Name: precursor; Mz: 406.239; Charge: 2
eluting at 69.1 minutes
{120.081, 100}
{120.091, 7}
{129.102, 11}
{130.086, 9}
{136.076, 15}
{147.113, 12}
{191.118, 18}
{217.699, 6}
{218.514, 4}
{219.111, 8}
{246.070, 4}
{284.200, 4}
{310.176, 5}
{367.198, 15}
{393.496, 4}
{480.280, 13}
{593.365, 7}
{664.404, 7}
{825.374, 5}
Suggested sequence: FAILGYK
Confidence in the match: high
Mods: none
Bond coverage: 6 of 6
Source protein: Colicin (PMIP30, B1VJ71)
Protein's organism: Proteus mirabilis
Neutral mass: 810.463 Da
Interpreted peaks: 147.113 = y1 | 310.176 = y2 | 367.198 = y3 | 480.280 = y4 | 593.365 = y5 | 664.404 = y6 | 219.111 = b2 | 129.102 = y1-H2O | 130.086 = y1-NH3 | 191.118 = a2 | 120.081 = Imm-F | 136.076 = Imm-Y

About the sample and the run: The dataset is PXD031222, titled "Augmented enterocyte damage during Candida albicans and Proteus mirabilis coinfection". The study's record names Candida albicans and Proteus mirabilis HI4320. The sample: strain: HI4320; medium: KBM cell culture medium; treatment: none (unconditioned medium); time: 5 h. Cleaved with trypsin. Instrument for these spectra: Q Exactive HF.